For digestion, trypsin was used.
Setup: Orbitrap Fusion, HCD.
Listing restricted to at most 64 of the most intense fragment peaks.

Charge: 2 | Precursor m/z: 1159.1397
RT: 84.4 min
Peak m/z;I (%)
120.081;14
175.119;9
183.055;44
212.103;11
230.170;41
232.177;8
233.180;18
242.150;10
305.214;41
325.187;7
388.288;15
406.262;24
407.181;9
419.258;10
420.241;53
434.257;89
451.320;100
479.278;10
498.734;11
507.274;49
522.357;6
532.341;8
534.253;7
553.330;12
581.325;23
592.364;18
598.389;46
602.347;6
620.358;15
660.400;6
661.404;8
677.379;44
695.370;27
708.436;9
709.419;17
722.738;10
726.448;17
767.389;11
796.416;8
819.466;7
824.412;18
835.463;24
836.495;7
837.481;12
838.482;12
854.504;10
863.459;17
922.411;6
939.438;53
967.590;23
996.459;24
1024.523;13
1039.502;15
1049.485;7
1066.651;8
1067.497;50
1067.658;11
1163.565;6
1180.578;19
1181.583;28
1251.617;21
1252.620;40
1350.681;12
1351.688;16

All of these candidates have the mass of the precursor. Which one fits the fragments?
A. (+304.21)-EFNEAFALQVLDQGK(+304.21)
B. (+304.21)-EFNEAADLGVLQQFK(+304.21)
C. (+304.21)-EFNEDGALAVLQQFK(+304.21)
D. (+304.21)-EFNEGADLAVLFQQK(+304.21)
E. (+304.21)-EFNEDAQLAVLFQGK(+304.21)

Answer: C, (+304.21)-EFNEDGALAVLQQFK(+304.21). Number of matched b and y ions: 5 for A, 12 for B, 16 for C, 12 for D and 8 for E.

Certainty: very strong
Interpreted peaks: [(120.081, "Imm-F"), (242.150, "internal LQ"), (305.214, "tag ion"), (406.262, "a1"), (434.257, "b1"), (451.320, "y1"), (553.330, "a2"), (581.325, "b2"), (598.389, "y2"), (695.370, "b3"), (708.436, "y3-H2O"), (709.419, "y3-NH3"), (726.448, "y3"), (796.416, "a4"), (824.412, "b4"), (836.495, "y4-H2O"), (837.481, "y4-NH3"), (838.482, "y4-NH3 isotope"), (854.504, "y4"), (922.411, "b5-NH3"), (939.438, "b5"), (967.590, "y5"), (996.459, "b6"), (1039.502, "a7"), (1049.485, "b7-H2O"), (1066.651, "y6"), (1067.497, "b7"), (1067.658, "y6 isotope"), (1180.578, "b8"), (1181.583, "b8 isotope"), (1251.617, "b9"), (1350.681, "b10"), (1351.688, "b10 isotope")]